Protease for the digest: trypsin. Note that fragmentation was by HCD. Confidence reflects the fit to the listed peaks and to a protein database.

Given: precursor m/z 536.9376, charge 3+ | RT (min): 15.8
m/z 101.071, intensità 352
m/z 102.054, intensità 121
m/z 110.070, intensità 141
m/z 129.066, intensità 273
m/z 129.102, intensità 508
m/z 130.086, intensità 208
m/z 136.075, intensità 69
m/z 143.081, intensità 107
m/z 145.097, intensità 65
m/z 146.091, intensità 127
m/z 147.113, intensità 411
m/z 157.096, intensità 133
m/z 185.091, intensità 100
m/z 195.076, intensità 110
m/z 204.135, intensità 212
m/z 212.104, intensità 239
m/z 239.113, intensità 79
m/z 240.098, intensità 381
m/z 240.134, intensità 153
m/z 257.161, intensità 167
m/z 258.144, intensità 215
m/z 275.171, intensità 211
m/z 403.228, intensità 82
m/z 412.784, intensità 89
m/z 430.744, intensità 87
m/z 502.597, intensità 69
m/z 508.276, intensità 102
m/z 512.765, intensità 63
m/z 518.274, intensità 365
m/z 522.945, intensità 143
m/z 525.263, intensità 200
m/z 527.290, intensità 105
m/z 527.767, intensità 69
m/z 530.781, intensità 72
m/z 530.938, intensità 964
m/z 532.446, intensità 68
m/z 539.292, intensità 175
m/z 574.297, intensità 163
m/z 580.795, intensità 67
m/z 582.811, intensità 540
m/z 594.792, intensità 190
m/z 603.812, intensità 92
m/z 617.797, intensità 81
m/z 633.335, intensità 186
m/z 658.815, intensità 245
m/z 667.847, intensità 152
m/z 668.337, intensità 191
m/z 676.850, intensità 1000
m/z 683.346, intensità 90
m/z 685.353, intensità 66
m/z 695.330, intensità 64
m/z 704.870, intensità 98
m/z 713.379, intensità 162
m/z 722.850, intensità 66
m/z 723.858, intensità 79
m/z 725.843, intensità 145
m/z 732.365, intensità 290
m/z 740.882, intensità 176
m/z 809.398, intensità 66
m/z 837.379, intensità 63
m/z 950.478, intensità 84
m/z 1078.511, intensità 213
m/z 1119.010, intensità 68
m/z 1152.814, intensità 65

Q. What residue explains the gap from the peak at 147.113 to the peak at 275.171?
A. Measured gap 128.058 versus residue mass 128.059: a match to glutamine (Q).

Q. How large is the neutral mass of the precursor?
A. 1607.791 Da, i.e. (m/z − 1.00728) × 3.

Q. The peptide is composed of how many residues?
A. 13 residues long.

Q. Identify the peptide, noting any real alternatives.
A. QQSTSYRNQLQQK
ID confidence: 0.99

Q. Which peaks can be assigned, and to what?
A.
- 147.11: y1 +K
- 275.17: y2 +Q
- 403.23: y3 +Q
- 539.29: y8++
- 582.81: y9++ +S
- 633.34: y10++ +T
- 676.85: y11++ +S
- 740.88: y12++ +Q
- 129.10: y1-H2O
- 130.09: y1-NH3
- 257.16: y2-H2O
- 258.14: y2-NH3
- 530.78: y8-NH3++
- 574.30: y9-NH3++
- 667.85: y11-H2O++
- 668.34: y11-NH3++
- 732.37: y12-NH3++
- 239.11: b2-H2O
- 240.10: b2-NH3
- 594.79: b10-H2O++
- 658.82: b11-H2O++
- 722.85: b12-H2O++
- 101.07: a1
- 530.94: p-H2O+++
- 136.08: imm. Y

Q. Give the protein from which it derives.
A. Thyroid receptor-interacting protein 11 (TRIP11, Q15643), residues 91 to 103.

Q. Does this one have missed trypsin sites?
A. 1 left uncut: after R7.

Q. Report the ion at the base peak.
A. The ion observed at m/z 676.850 is y11++. It represents the last 11 residues (STSYRNQLQQK), charge 2+.

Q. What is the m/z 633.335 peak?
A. The peak at m/z 633.335 belongs to y10++, i.e. the last 10 residues (TSYRNQLQQK), charge 2+.